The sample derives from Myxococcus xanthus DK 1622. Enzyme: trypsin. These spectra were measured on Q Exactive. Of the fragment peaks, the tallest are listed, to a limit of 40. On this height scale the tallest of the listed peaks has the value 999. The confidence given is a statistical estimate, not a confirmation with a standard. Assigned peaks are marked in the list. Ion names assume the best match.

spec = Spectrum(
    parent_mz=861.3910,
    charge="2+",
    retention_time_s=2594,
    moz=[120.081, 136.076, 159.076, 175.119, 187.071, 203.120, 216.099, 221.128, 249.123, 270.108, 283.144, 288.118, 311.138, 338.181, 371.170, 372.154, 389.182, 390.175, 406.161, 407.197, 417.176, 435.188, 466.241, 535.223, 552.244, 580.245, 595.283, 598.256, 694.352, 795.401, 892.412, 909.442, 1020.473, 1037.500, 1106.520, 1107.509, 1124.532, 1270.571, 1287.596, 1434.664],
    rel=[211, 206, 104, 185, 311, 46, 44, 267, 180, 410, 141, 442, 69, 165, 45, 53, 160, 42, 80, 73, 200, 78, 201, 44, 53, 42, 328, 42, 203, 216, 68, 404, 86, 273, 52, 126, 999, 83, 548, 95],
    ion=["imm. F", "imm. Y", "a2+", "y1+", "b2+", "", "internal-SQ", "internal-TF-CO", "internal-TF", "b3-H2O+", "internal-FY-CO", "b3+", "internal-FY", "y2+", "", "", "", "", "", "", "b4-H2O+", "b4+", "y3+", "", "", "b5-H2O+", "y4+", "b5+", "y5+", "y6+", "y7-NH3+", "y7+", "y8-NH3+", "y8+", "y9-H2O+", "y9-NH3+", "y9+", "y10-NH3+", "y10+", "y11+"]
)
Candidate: GETFYSQNTVEQYR, 99%
Modified residues: none; Precursor mass error: -1.1 ppm; Matched intensity: 92%; Source protein: Dolichyl-phosphate-mannose-protein mannosyltransferase family protein (MXAN_5585, Q1D0U9); Residues: 657-670; Taxon: Myxococcus xanthus; Residues whose order the peaks leave open: G1-E2